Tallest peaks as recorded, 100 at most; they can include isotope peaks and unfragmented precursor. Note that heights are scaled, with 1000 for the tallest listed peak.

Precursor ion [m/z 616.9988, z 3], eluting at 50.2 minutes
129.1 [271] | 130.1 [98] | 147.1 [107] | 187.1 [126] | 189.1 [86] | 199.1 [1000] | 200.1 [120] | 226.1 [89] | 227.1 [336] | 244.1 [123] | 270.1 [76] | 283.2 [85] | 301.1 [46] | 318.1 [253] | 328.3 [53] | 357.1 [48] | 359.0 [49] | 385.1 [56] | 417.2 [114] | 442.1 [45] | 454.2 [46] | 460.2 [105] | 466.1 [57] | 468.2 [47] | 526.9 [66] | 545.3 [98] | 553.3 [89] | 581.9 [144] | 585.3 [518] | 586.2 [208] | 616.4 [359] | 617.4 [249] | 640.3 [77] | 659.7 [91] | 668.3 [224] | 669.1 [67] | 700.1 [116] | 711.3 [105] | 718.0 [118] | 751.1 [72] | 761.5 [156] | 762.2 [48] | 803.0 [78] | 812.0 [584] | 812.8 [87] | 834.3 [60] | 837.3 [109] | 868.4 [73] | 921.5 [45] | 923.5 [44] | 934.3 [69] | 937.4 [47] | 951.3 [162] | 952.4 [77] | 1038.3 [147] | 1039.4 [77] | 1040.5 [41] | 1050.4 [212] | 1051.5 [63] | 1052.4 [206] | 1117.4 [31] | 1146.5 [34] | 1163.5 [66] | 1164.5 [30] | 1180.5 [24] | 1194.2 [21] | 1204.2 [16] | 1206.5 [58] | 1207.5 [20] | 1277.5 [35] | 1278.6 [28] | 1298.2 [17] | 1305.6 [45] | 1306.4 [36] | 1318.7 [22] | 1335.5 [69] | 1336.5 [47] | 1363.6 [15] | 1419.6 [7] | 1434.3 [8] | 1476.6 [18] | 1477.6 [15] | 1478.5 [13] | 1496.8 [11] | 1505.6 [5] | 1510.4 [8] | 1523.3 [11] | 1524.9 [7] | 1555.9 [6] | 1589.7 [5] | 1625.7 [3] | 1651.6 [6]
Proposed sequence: LITSVGDIVNHDPAVGNK, confident
Modifications: none
Elemental formula: C80H133N23O27
Theoretical neutral mass: 1847.9741 Da
Precursor error: +0.2 ppm
Matched intensity: 59%
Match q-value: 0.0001
Observed mass: 1847.975 Da
Peaks accounted for: 199.1 is a2, 812.0 is y16++, 585.3 is y6, 227.1 is b2, 129.1 is y1-H2O, 318.1 is y3, 668.3 is y13++ or b7-H2O, 1050.4 is y10, 586.2 is y6 iso1, 951.3 is y9, 761.5 is y15++, 244.1 is y2-NH3, 718.0 is y14++, 700.1 is y7, 417.2 is y4, 837.3 is y8, 147.1 is y1, 659.7 is y13-NH3++ or y13-H2O++, 553.3 is b6-H2O, 803.0 is y16-H2O++, 952.4 is y9 iso1, 868.4 is y17++, 1335.5 is y13, 1163.5 is y11, 1051.5 is y10 iso1, 328.3 is b3, 1336.5 is y13 iso1, 301.1 is y3-NH3, 1146.5 is y11-NH3, 1164.5 is y11 iso1

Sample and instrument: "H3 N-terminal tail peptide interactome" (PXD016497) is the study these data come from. This one is from Xenopus laevis. The sample: material: egg extract; extract: biotinylated H3.3 N-terminal tail peptide pull-down, streptavidin beads. The peptides result from digestion with trypsin. Peptides were fragmented with HCD and the spectra were recorded on Orbitrap Fusion. Fragment tolerance: 0.5 m/z.